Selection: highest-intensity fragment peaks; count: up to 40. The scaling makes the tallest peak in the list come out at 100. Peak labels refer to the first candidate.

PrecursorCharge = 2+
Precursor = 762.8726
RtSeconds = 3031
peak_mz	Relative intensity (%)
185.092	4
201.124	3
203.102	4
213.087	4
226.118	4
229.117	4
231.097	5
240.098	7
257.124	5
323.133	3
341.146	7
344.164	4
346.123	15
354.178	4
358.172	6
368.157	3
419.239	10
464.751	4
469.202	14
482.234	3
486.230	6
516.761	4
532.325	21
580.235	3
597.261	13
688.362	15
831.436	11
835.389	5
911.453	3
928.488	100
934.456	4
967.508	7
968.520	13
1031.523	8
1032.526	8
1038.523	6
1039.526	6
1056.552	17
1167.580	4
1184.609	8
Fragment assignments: a2 at 185.09, int. DL-CO at 201.12, b2 at 213.09, int. PQ at 226.12, int. DL at 229.12, int. QQ at 257.12, b3-H2O at 323.13, b3 at 341.15, int. PQQ at 354.18, y3 at 419.24, y8++ at 464.75, b4 at 469.20, int. PQQQ at 482.23, y4 at 532.33, b5-NH3 at 580.24, b5 at 597.26, y7 at 831.44, y8-NH3 at 911.45, y8 at 928.49, y9-H2O at 1038.52, y9-NH3 at 1039.53, y9 at 1056.55, y10-NH3 at 1167.58, y10 at 1184.61
Candidate: DPQQQPPSDLPFR
P(correct): 99%
PTMs: none | Elemental formula: C67H101N19O22 | Calculated mass: 1523.7369 Da | Error: -4.1 ppm | Share of listed intensity explained: 69% | Backbone bonds with an ion: 7 of 12 | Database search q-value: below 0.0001 | Protein: Uncharacterized protein (SMACR_01306, A0A8S8ZXV2) | Location: 98-110 | Taxon: Sordaria macrospora

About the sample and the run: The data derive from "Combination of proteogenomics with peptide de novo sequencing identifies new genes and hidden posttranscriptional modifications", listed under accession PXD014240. Origin (species): Sordaria macrospora. The digest was prepared with trypsin.